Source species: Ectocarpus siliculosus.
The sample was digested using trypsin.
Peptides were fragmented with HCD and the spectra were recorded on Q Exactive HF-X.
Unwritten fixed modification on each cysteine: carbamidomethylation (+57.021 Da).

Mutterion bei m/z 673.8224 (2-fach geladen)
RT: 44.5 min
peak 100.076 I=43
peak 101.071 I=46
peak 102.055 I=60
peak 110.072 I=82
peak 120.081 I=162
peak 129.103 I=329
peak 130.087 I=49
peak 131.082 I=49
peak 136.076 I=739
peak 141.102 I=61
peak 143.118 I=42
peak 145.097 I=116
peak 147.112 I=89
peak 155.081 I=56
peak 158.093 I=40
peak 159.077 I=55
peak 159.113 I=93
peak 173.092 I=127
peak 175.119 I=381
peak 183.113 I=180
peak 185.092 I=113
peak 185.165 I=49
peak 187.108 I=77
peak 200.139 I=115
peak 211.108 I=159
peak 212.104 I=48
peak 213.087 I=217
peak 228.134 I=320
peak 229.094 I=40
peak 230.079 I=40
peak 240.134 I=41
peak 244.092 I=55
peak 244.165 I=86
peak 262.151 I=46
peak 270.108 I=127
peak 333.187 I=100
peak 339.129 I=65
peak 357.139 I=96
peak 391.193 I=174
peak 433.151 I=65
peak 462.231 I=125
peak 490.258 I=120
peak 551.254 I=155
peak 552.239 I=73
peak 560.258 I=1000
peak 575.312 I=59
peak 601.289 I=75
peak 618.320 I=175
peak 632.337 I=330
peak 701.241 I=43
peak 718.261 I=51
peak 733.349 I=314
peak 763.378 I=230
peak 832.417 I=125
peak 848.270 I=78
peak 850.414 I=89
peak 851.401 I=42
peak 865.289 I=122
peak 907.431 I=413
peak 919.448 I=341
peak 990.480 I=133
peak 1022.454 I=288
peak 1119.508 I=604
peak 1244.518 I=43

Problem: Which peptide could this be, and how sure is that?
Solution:
1) LNPDGSMGLEASR (confident, 99%)

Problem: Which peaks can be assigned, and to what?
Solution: y11²⁺ 560.258, y11 1119.508, y9 907.431, y1 175.119, y6 632.337, b2 228.134, y10 1022.454, y7 763.378, int. PD 213.087, b2-NH3 211.108, y11-H2O²⁺ 551.254, int. PDG 270.108, y4 462.231, a2 200.139, int. PD-CO 185.092, y3 333.187, int. PDGS 357.139, y8 850.414, imm. E 102.055, y5 575.312, int. AS 159.077, int. AS-CO 131.082, int. NP 212.104, y2 262.151, y1-NH3 158.093
Probably co-isolated: ATDNSDNM[Oxidation]YASVDQVTDR, 3+, precursor 673.29. Ions: b2 173.092, y3 391.193, y5 618.320, b7 718.261, y6 733.349, y7 832.417, y8 919.448, y9 990.480